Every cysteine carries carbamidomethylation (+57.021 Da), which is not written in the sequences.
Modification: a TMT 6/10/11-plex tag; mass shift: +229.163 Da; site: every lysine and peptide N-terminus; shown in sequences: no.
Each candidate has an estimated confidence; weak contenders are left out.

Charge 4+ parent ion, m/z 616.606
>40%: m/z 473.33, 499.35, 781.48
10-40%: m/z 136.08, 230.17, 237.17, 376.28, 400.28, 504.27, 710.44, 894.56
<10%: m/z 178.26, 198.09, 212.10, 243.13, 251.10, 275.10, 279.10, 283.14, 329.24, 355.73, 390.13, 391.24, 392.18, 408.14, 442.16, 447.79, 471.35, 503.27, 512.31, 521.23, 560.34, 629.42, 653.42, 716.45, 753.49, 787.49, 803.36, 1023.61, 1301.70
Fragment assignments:
- y1 +K, 376.28
- y2 +P, 473.33
- y2^2+, 237.17
- y4 +GV, 629.42
- y5 +S, 716.45
- y6 +A, 787.49
- b1 +V, 329.24
- b2 +A, 400.28
- b3 +V, 499.35
- b5 +PG, 653.42
- b6 +G, 710.44
- b7 +A, 781.48
- b8 +I, 894.56
- b9 +E, 1023.61
- b11 +YD, 1301.70
- a3, 471.35
- a7, 753.49
- internal-PGG, 212.10
- internal-IE, 243.13
- internal-YD-CO, 251.10
- internal-YD, 279.10
- internal-PGGA, 283.14
- internal-EYD-H2O, 390.13
- internal-DYL, 392.18
- internal-EYD, 408.14
- internal-YDY, 442.16
- internal-IEYD, 521.23
- imm Y, 136.08
- intact tag, 230.17
Likeliest peptide: VAVPGGAIEYDYLVASGVPK (very strong)
Chemical formula: C109[13C]8H185N23[15N]2O32
Matched intensity: 88%
Bond coverage: 14 of 19
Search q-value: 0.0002
From protein: Ectoine/hydroxyectoine ABC transporter solute-binding protein (Dhaf_0746, B8FW24)
Order not shown by the fragments: P4-G5, Y10-D11, Y12-V14, G17-V18

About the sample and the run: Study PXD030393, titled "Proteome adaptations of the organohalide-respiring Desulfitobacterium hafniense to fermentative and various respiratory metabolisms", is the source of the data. This one is from Desulfitobacterium hafniense DCB-2. Recorded for this sample: strain: DCB-2; material: cells; extract: OFF-Gel peptide fraction; fraction: 02. Digestion of the proteins employed trypsin. How were the spectra acquired? On Orbitrap Fusion Lumos, using HCD.